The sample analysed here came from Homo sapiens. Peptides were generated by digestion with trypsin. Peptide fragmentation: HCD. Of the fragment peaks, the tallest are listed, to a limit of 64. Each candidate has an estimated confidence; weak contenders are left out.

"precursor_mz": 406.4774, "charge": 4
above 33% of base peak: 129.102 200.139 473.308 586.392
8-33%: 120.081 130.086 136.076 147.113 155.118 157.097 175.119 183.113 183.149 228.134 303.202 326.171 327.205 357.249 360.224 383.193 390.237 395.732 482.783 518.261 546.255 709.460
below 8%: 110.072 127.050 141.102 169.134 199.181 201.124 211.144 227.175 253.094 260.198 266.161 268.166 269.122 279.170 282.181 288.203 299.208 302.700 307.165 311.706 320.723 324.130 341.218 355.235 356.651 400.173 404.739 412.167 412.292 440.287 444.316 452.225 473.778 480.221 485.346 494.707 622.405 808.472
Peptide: PLDGYLGVADHKPLK, probability 0.99
Formula: C75H119N19O21
Mass error: -1.4 ppm
Matched intensity: 38%
Bonds covered: 11 of 14
From protein: Alpha-N-acetylgalactosaminide alpha-2,6-sialyltransferase 5 (ST6GALNAC5, Q9BVH7)
Taxon: Homo sapiens
What each peak is:
imm. H: 110.072
y1-H2O: 129.102
y1-NH3: 130.086
imm. Y: 136.076
y1: 147.113
a2: 183.149
b2: 211.144
int(GVA): 228.134
y2: 260.198
y5(2+): 311.706
int(ADH): 324.130
b3: 326.171
int(LGVA): 341.218
y3: 357.249
b4: 383.193
y7-H2O(2+): 395.732
y7(2+): 404.739
int(ADHK): 452.225
y9-H2O(2+): 473.778
y9(2+): 482.783
y4: 485.346
a5: 518.261
b5: 546.255
y5: 622.405
y7: 808.472